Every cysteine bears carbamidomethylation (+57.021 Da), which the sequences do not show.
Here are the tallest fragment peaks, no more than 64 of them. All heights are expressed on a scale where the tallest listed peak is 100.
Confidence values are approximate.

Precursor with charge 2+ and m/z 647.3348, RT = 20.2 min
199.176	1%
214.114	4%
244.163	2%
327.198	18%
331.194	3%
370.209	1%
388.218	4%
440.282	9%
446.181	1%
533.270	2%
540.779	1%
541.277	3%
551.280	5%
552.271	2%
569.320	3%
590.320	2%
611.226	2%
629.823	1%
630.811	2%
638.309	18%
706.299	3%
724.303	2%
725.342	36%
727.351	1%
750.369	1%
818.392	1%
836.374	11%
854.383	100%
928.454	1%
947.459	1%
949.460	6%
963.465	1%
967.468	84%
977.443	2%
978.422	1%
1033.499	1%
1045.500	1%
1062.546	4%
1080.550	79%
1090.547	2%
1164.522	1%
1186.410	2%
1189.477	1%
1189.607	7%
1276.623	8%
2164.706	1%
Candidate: NVLIESSYGSPK 99%
Mods: none; Chemical formula: C57H92N14O20; Calculated mass: 1292.6612 Da; Error: -4.8 ppm; Backbone bonds with an ion: 10 of 11; From protein: Heat shock protein 60 (PDIGIT_LOCUS6736, A0A9W4UG47); Position in protein: 68-79; Neutral mass: 1292.655 Da; Residues whose order the peaks leave open: P11-K12
Marked peaks:
199.176	1% "unassigned"
214.114	4% "b2"
244.163	2% "y2"
327.198	18% "b3"
331.194	3% "y3"
370.209	1% "y4-H2O"
388.218	4% "y4"
440.282	9% "b4"
446.181	1% "unassigned"
533.270	2% "y5-H2O"
540.779	1% "y10++"
541.277	3% "unassigned"
551.280	5% "y5"
552.271	2% "unassigned"
569.320	3% "b5"
590.320	2% "y11++"
611.226	2% "unassigned"
629.823	1% "unassigned"
630.811	2% "unassigned"
638.309	18% "y6"
706.299	3% "unassigned"
724.303	2% "unassigned"
725.342	36% "y7"
727.351	1% "unassigned"
750.369	1% "unassigned"
818.392	1% "unassigned"
836.374	11% "y8-H2O"
854.383	100% "y8"
928.454	1% "unassigned"
947.459	1% "unassigned"
949.460	6% "y9-H2O"
963.465	1% "b9"
967.468	84% "y9"
977.443	2% "unassigned"
978.422	1% "unassigned"
1033.499	1% "b10-NH3"
1045.500	1% "unassigned"
1062.546	4% "y10-H2O"
1080.550	79% "y10"
1090.547	2% "unassigned"
1164.522	1% "unassigned"
1186.410	2% "unassigned"
1189.477	1% "unassigned"
1189.607	7% "unassigned"
1276.623	8% "unassigned"
2164.706	1% "unassigned"

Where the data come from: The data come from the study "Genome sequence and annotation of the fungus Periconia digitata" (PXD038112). Species of origin: Periconia digitata. Experimental condition: strain: Y3 (CNCM I-4278); material: mycelium. Proteins were cut into peptides with trypsin. Run on timsTOF Pro.